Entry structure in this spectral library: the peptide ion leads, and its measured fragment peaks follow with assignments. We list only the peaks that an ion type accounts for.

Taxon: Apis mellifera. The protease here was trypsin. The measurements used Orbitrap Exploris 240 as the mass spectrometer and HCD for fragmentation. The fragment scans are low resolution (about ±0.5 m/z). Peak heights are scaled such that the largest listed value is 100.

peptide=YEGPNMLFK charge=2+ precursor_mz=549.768
[120.20 33] = imm. F
[129.25 23] = y_1-H2O
[147.20 31] = y_1
[265.23 100] = a_2
[293.19 25] = b_2
[294.26 27] = y_2
[407.29 20] = y_3
[806.50 42] = y_7
[807.47 22] = y_7 M+1
Probability: 99%

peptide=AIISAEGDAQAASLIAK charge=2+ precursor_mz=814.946
[129.06 32] = y_1-H2O
[147.15 29] = y_1
[157.26 85] = a_2
[185.19 100] = b_2
[200.16 29] = y_2-H2O
[218.25 28] = y_2
[298.29 28] = b_3
[385.19 19] = b_4
[531.34 28] = y_5
[602.41 29] = y_6
[673.48 25] = y_7
[872.61 23] = y_9
[1044.71 30] = y_11
[1331.81 27] = y_14
Probability: 99%

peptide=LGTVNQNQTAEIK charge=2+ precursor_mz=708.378
[129.21 35] = y_1-H2O
[147.24 63] = y_1
[171.24 42] = b_2
[254.23 93] = b_3-H2O
[260.28 76] = y_2
[272.23 84] = b_3
[343.35 19] = a_4
[353.31 25] = b_4-H2O
[371.30 38] = b_4
[389.35 29] = y_3
[460.38 51] = y_4
[485.31 23] = b_5
[544.34 21] = y_5-NH3
[561.42 52] = y_5
[672.42 20] = y_6-NH3
[689.50 30] = y_6
[786.48 21] = y_7-NH3
[803.54 70] = y_7
[804.49 25] = y_7 M+1
[914.54 26] = y_8-NH3
[931.61 36] = y_8
[1028.56 25] = y_9-NH3
[1045.66 100] = y_9
[1046.67 51] = y_9 M+1
Probability: 99%

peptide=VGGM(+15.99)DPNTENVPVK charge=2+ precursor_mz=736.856
[129.20 77] = a_2
[147.21 100] = y_1
[197.15 27] = b_3-NH3
[214.19 36] = b_3
[228.21 33] = y_2-H2O
[246.25 59] = y_2
[343.26 85] = y_3
[361.27 27] = b_4
[458.29 34] = b_5-H2O
[556.35 50] = y_5
[997.62 50] = y_9
Probability: 99%

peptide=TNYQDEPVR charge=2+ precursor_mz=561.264
[136.11 55] = imm. Y
[175.23 35] = y_1
[188.18 15] = a_2
[198.16 10] = b_2-H2O
[199.15 24] = b_2-NH3
[216.19 100] = b_2
[354.31 24] = y_3-NH3
[362.17 11] = b_3-NH3
[371.32 80] = y_3
[379.23 22] = b_3
[482.32 13] = y_4-H2O
[500.40 67] = y_4
[501.36 19] = y_4 M+1
[615.38 86] = y_5
[616.32 23] = y_5 M+1
[726.46 28] = y_6-NH3
[743.47 58] = y_6
[744.39 26] = y_6 M+1
[906.51 73] = y_7
[907.54 43] = y_7 M+1
Probability: 99%